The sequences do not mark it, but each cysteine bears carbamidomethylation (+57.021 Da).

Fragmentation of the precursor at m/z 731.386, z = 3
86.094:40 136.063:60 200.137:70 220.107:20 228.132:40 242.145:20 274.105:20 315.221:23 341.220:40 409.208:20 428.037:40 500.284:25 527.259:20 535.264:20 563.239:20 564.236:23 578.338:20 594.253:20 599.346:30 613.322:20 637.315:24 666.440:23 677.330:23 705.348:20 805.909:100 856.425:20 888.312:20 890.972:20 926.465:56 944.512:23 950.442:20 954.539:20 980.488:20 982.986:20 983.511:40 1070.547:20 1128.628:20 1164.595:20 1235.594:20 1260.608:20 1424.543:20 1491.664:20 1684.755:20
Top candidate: NIIAGLPGAEEGYTLDQFRK [90%]
Chemical formula: C98H154N26O31 | Theoretical neutral mass: 2191.1273 Da | Share of listed intensity explained: 32% | Bonds covered: 5 of 19 | Protein match: Mannonate dehydratase (uxuA, Q8XEG9) | Residues: 176-195 | Protein's organism: Escherichia coli | Observed mass: 2191.136 Da | Residues whose order the peaks leave open: N1-I2, A4-L6, P7-G12, Y13-D16, Q17-K20
Fragment matches: {"805.909": "y14^2", "200.137": "a2", "926.465": "y17^2", "86.094": "immonium L/I", "228.132": "b2", "341.220": "b3", "1070.547": "y8", "578.338": "y4"}

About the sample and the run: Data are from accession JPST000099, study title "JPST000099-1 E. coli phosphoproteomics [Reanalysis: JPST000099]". Sample from Escherichia coli. Sample conditions: extract: phosphopeptide enrichment. Proteolytic enzyme: trypsin. Mass spectrometer: TripleTOF 5600.